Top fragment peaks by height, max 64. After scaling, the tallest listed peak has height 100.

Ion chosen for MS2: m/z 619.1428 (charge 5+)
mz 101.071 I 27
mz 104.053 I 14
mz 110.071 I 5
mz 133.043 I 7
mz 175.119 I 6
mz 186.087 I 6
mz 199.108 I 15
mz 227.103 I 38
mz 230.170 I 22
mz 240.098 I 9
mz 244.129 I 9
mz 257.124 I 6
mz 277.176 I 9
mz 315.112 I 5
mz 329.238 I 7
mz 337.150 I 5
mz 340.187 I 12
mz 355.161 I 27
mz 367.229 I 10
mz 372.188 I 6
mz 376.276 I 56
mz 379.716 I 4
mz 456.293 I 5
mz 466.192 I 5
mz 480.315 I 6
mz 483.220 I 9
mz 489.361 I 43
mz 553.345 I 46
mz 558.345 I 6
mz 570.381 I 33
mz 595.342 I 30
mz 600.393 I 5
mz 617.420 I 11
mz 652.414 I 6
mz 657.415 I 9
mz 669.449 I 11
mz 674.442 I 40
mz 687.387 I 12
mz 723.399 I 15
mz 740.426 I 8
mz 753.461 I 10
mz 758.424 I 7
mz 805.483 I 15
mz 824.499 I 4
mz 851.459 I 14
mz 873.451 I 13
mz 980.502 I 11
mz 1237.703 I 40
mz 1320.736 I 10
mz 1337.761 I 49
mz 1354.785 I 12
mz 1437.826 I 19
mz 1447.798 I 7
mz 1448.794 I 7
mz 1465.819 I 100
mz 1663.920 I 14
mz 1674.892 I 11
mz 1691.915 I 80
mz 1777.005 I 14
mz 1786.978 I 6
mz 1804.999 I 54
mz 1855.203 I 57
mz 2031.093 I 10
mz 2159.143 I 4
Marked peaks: y1 +K[TMT6plex] 376.28 | y2 +L 489.36 | y3 +Q 617.42 | y4 +G 674.44 | y5 +M 805.48 | b1 +[TMT6plex]-H 367.23 | b2 +L 480.32 | b3 +D 595.34 | b4 +Q 723.40 | b5 +Q 851.46 | b6 +E 980.50 | b7 +K[TMT6plex] 1337.76 | b8 +Q 1465.82 | b10 +PE 1691.92 | b11 +L 1805.00 | b13 +PE 2031.09 | b14 +Q 2159.14 | y3-NH3 600.39 | y4-NH3 657.42 | b7-NH3 1320.74 | b8-H2O 1447.80 | b8-NH3 1448.79 | b10-NH3 1674.89 | b11-H2O 1786.98 | a8 1437.83 | a10 1663.92 | a11 1777.01 | int GQ 186.09 | int PE-CO 199.11 | int PE 227.10 | int QQ 257.12 | int QPE-H2O 337.15 | int PEL 340.19 | int QPE 355.16 | int PEQQ 483.22 | immonium Q 101.07 | immonium M 104.05 | immonium H 110.07 | cleaved tag 230.17
Best match: [TMT6plex]-HLDQQEK[TMT6plex]QPELPEQQMGQLK[TMT6plex]
Match confidence: almost certain
Modifications: a TMT 6/10/11-plex tag on the N-terminus, a TMT 6/10/11-plex tag on K7 and a TMT 6/10/11-plex tag on K20
Formula: C126[13C]12H226N33[15N]3O41S
Theoretical neutral mass: 3090.6741 Da
Bonds covered: 17 of 19
Source protein: Involucrin (IVL, P07476)
Residues: 295-314
Protein's organism: Homo sapiens
Precursor neutral mass: 3090.678 Da
Order not fixed by the main ion series: P9-E10, P12-E13

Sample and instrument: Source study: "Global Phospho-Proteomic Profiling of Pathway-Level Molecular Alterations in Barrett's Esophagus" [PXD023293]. Sample organism: Homo sapiens. Sample details: material: esophageal biopsy; multiplexed: Barrett's esophagus, paired adjacent normal and non-Barrett's control biopsies. Digest: trypsin. Instrument for these spectra: Q Exactive HF-X. Processing: isotope clusters collapsed and converted to charge 1; other peaks left as measured.